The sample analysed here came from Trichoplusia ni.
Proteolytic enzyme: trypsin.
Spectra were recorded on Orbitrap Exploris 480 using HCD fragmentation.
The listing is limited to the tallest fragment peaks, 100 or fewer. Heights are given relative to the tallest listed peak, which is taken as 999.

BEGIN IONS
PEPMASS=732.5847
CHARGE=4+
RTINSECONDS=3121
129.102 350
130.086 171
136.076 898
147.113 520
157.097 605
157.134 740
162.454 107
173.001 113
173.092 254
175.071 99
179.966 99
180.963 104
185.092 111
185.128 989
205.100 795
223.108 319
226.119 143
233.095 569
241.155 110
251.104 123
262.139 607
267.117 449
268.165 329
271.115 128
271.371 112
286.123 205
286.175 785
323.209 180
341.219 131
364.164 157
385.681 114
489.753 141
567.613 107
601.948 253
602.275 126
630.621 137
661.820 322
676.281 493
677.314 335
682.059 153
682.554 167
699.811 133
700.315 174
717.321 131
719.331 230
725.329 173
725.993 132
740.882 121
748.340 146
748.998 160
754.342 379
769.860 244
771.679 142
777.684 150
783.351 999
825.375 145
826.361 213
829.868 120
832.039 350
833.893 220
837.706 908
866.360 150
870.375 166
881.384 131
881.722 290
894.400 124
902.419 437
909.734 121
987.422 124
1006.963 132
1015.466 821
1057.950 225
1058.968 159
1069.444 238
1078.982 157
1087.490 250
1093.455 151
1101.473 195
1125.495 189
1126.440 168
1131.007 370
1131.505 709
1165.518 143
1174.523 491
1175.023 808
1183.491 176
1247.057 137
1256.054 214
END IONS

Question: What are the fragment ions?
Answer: 147.113 (y(1)); 262.139 (y(2)); 489.753 (y(8)^2+); 661.820 (y(11)^2+); 719.331 (y(12)^2+); 769.860 (y(13)^2+); 833.893 (y(14)^2+); 902.419 (y(15)^2+); 601.948 (y(15)^3+); 1015.466 (y(17)^2+); 677.314 (y(17)^3+); 1087.490 (y(19)^2+); 725.329 (y(19)^3+); 1131.007 (y(20)^2+); 1174.523 (y(21)^2+); 783.351 (y(21)^3+); 1256.054 (y(22)^2+); 837.706 (y(22)^3+); 881.384 (y(23)^3+); 185.128 (b(2)); 286.175 (b(3)); 754.342 (b(7)); 129.102 (y(1)-H2O); 130.086 (y(1)-NH3); 825.375 (y(14)-NH3^2+); 1078.982 (y(19)-NH3^2+); 1165.518 (y(21)-H2O^2+); 1247.057 (y(22)-H2O^2+); 268.165 (b(3)-H2O); 1101.473 (b(20)-H2O^2+); 157.134 (a(2)); 157.097 (int(SP-CO)); 173.092 (int(AT)); 175.071 (int(SS)); 185.092 (int(SP)); 205.100 (int(TM-CO)); 223.108 (int(YS-CO)); 233.095 (int(TM)); 251.104 (int(YS)); 364.164 (int(PEH)); 136.076 (imm(Y)); 881.722 (y(23)^3+ isotope); 1131.505 (y(20)^2+ isotope); 1175.023 (y(21)^2+ isotope)

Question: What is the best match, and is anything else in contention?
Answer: LATMYSSGSPEHQTDNTENRGEFIDK
Probability: 0.99

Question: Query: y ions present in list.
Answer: y1, y2, y8, y11, y12, y13, y14, y15, y17, y19, y20, y21, y22 and y23.

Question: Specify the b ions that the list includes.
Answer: b2, b3 and b7.

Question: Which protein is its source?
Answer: E3 ubiquitin-protein ligase (LOC113497797, A0A7E5VYB1), residues 712 to 737.

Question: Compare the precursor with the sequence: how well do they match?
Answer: With a calculated m/z of 732.5833, the error comes to +2.0 ppm.